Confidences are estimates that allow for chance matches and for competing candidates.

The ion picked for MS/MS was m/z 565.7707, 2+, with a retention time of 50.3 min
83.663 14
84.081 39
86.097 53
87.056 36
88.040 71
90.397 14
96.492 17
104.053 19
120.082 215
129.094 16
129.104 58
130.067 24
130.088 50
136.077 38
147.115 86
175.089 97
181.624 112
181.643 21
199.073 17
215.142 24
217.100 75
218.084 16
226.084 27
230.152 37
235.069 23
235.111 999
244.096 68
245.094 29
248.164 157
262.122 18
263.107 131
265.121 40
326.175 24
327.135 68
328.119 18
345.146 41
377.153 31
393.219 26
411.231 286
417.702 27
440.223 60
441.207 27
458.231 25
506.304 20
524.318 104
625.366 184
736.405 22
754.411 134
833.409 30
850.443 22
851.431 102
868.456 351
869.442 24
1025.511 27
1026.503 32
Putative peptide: DFNETIYTK (0.99)
Error: -2.0 ppm | Bond coverage: 7 of 8 | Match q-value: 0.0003 | Neutral mass: 1129.527 Da | Cleavage: one end was not made by the enzyme | Order not fixed by the main ion series: D1-F2
Assigned peaks:
147.115: y1
248.164: y2
411.231: y3
524.318: y4
625.366: y5
754.411: y6
868.456: y7
263.107: b2
377.153: b3
129.104: y1-H2O
130.088: y1-NH3
230.152: y2-H2O
393.219: y3-H2O
506.304: y4-H2O
736.405: y6-H2O
850.443: y7-H2O
851.431: y7-NH3
245.094: b2-H2O
88.040: a1
235.111: a2
215.142: int(TI)
226.084: int(NE-H2O)
244.096: int(NE)
262.122: int(FN)
265.121: int(YT)
327.135: int(NET-H2O)
345.146: int(NET)
458.231: int(NETI)
84.081: Imm-K-NH3
86.097: Imm-L/I
87.056: Imm-N
120.082: Imm-F
136.077: Imm-Y

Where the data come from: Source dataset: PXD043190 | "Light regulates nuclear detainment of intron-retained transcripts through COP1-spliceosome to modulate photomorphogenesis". Biological source: Arabidopsis thaliana. Recorded for this sample: genotype: DCS2 overexpression (YFP tag); treatment: immunoprecipitation bait DCS2 (YFP tag). Digest: trypsin. The mass spectrometer used was Orbitrap Fusion, with HCD as the fragmentation method.